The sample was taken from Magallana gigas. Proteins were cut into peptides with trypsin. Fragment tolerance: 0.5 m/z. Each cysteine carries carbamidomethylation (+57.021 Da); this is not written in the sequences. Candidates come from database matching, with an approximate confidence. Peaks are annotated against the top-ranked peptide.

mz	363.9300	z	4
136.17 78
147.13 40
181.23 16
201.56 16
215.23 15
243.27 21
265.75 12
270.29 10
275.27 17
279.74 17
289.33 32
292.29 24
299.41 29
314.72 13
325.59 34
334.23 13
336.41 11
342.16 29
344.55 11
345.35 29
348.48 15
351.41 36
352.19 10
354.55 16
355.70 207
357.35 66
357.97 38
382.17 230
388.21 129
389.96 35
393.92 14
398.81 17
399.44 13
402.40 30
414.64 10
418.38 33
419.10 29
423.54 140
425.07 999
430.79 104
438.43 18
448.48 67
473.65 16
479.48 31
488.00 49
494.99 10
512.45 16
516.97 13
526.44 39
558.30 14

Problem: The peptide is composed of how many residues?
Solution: Residues: 11.

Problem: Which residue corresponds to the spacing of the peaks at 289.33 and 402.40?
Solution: For a gap of 113.07, the match is leucine or isoleucine (L/I), with residue mass 113.08.

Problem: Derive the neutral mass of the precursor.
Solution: With 1.00728 as the proton mass, (m/z − 1.00728) × 4 = 1451.691 Da.

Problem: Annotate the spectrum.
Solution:
- y2, 289.33
- b2, 292.29
- y9-H2O^3, 382.17
- y9^3, 388.21
- y3, 402.40
- y10^3, 430.79
- y7^2, 448.48
- b8^2, 526.44

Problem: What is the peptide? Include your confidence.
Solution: YQEHVEQHINR
Posterior probability: 99%

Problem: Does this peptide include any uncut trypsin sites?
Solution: There are none.

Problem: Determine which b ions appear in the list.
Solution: b2 and b8.